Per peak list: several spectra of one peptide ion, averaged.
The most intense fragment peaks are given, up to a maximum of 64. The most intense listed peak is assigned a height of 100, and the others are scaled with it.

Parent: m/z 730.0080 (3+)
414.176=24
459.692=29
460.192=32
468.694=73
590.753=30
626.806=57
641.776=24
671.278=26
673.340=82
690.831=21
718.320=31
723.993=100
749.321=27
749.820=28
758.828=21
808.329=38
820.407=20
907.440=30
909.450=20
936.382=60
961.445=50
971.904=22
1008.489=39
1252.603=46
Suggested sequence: EHFEQHQPFTSFPSNEVK [confident]
Theoretical neutral mass: 2187.0021 Da
Share of listed intensity explained: 90%
Annotated peaks:
m/z 414.18: b3
m/z 459.69: b7-18^2
m/z 460.19: b7-18^2 isotope
m/z 468.69: b7^2
m/z 590.75: b9^2
m/z 626.81: y11^2
m/z 671.28: b5
m/z 673.34: y6
m/z 690.83: y12^2
m/z 723.99: parent-18^3
m/z 749.32: b12-18^2
m/z 749.82: b12-17^2
m/z 808.33: b6
m/z 820.41: y7
m/z 907.44: y8
m/z 936.38: b7
m/z 961.45: y16^2
m/z 971.90: b16^2
m/z 1008.49: y9
m/z 1252.60: y11

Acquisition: Species sampled: Zea mays. Fragmented using CID.